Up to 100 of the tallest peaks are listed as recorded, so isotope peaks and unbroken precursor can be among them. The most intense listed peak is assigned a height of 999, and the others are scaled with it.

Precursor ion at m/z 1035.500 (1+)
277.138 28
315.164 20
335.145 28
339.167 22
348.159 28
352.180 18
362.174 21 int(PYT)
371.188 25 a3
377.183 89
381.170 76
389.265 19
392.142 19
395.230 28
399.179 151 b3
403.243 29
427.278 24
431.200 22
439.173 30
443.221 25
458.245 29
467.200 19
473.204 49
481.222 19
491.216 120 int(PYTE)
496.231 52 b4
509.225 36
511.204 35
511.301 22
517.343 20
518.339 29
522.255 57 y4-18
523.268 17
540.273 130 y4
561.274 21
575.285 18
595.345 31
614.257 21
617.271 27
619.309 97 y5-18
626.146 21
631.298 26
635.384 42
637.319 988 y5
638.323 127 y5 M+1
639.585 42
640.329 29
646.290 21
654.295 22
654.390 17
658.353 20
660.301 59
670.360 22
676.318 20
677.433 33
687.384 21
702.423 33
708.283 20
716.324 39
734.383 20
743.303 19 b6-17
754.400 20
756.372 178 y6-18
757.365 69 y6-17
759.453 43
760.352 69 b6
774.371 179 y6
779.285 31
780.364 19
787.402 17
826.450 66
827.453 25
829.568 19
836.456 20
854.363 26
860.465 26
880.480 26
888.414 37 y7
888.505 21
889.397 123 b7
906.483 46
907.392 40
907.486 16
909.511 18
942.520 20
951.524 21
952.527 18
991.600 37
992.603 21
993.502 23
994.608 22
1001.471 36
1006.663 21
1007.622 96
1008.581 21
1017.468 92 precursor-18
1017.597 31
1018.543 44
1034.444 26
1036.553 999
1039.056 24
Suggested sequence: FNHPYTEK
Posterior probability: 99%
Runners-up: -
Elemental formula: C48H66N12O14; Monoisotopic mass: 1034.4821 Da; Bond coverage: 6 of 7; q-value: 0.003; From protein: Kelch domain-containing protein 2 (KLHDC2, Q9Y2U9); Order not fixed by the main ion series: Y5-T6

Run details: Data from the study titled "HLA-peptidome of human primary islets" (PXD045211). Sample source (organism): Homo sapiens. Recorded for this sample: material: pancreatic islets; clinical group: non-diabetic donor; treatment: none (untreated); extract: HLA class I-bound peptides (W6/32 immunoprecipitation). Was there a digestion step? No, the peptides were measured without protease treatment. Run on timsTOF SCP.